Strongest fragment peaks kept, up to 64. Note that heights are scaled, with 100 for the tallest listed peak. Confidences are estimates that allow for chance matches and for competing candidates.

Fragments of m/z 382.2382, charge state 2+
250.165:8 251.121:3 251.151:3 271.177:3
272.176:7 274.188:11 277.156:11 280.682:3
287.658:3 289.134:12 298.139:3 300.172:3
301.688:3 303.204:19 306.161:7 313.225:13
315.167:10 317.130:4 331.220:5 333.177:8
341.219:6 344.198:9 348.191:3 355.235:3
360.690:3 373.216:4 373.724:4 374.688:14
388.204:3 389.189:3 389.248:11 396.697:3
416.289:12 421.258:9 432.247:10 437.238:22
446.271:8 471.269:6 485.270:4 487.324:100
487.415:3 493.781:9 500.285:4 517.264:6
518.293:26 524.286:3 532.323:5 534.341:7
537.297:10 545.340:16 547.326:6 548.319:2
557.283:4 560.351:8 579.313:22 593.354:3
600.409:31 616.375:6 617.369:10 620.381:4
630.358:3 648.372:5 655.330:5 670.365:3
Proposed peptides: {"YIALGVK": "high"}
Modified residues: none; Elemental formula: C37H62N8O9; Calculated monoisotopic mass: 762.4640 Da; Explained intensity: 40%; Bond coverage: 6 of 6; From protein: Restriction/modification enzyme (MXAN_1808, Q1DBB9); Neutral mass: 762.462 Da; Order taken from the database: none
Fragment matches: 277.156 -> b2+ | 303.204 -> y3+ | 341.219 -> internal-ALGV | 348.191 -> b3+ | 355.235 -> internal-IALG | 373.724 -> prec-NH3++ | 416.289 -> y4+ | 487.324 -> y5+ | 500.285 -> b5-H2O+ | 518.293 -> b5+ | 600.409 -> y6+ | 617.369 -> b6+

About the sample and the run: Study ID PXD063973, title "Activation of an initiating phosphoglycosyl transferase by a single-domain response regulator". The sample derives from Myxococcus xanthus DK 1622. Sample conditions: strain: DK1622 background; material: cells. The peptides result from digestion with trypsin. Recorded with HCD fragmentation (instrument: Orbitrap Exploris 480).